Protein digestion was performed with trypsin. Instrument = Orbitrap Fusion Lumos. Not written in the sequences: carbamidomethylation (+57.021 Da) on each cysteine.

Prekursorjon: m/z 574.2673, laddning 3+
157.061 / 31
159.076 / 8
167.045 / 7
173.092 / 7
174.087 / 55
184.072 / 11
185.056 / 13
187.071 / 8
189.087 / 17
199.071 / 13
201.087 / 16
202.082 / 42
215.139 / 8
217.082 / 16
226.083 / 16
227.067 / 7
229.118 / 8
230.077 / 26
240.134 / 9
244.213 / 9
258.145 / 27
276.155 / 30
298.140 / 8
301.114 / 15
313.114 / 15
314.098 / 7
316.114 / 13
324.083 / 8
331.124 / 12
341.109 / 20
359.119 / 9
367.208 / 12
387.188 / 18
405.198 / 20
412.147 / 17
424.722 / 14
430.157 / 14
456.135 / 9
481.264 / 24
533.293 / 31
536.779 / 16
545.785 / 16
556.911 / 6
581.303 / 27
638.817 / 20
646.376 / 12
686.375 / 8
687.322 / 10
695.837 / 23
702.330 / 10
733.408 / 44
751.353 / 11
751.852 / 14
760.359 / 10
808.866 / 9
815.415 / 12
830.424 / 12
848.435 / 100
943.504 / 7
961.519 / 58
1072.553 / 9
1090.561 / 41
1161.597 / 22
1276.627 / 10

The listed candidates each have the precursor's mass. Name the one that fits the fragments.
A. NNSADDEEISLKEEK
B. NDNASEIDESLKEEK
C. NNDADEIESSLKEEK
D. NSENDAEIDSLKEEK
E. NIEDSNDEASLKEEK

Choose D, NSENDAEIDSLKEEK. For the b and y ions, the match counts are 6 for A, 9 for B, 6 for C, 20 for D and 6 for E.

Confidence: 99%
Annotated peaks: 159.076 DA-CO internal | 173.092 AE-CO internal | 174.087 a2 | 184.072 b2-H2O | 185.056 b2-NH3 | 187.071 DA internal | 189.087 SE-CO internal | 199.071 SE-H2O internal | 201.087 AE internal | 202.082 b2 | 217.082 SE internal | 229.118 ID internal | 230.077 ND internal | 258.145 y2-H2O | 276.155 y2 | 301.114 NDA internal | 313.114 b3-H2O | 314.098 b3-NH3 | 316.114 DAE internal | 331.124 b3 | 341.109 END-H2O internal | 359.119 END internal | 367.208 y6++ | 387.188 y3-H2O | 405.198 y3 | 424.722 y7++ | 430.157 ENDA internal | 481.264 y8++ | 533.293 y4 | 536.779 y9-H2O++ | 545.785 y9++ | 581.303 y10++ | 638.817 y11++ | 646.376 y5 | 687.322 y12-NH3++ | 695.837 y12++ | 733.408 y6 | 751.353 y13-H2O++ | 751.852 y13-NH3++ | 760.359 y13++ | 830.424 y7-H2O | 848.435 y7 | 943.504 y8-H2O | 961.519 y8 | 1072.553 y9-H2O | 1090.561 y9 | 1161.597 y10 | 1276.627 y11